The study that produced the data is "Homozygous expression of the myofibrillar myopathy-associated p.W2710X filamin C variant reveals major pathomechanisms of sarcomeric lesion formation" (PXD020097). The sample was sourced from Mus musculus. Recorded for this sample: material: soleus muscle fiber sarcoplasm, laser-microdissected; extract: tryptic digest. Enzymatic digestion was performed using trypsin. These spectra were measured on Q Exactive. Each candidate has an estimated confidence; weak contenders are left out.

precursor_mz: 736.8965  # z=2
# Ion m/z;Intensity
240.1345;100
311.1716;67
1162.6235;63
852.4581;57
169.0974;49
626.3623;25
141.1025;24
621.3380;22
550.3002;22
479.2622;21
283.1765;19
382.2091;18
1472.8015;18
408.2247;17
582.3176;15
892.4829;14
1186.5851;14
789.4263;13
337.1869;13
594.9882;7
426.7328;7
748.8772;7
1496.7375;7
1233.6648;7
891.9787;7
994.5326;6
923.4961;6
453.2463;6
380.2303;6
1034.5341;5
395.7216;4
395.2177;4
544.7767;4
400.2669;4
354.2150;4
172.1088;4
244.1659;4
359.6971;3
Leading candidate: PAAAPAAAPEPERPK (prob. 0.99)
PTMs: none; Chemical formula: C65H105N19O20; Cleavages seen: 10 of 14; Protein: Myosin light chain 3 (Myl3, P09542); Protein's organism: Mus musculus; Termini: one end was not made by the enzyme
Peak assignments: 141.1025 -> a2 | 169.0974 -> b2 | 240.1345 -> b3 | 244.1659 -> y2 | 283.1765 -> a4 | 311.1716 -> b4 | 380.2303 -> a5 | 400.2669 -> y3 | 408.2247 -> b5 | 426.7328 -> y7++ | 453.2463 -> y8-H2O++ | 479.2622 -> b6 | 550.3002 -> b7 | 621.3380 -> b8 | 626.3623 -> y5 | 852.4581 -> y7 | 923.4961 -> y8 | 994.5326 -> y9 | 1162.6235 -> y11 | 1233.6648 -> y12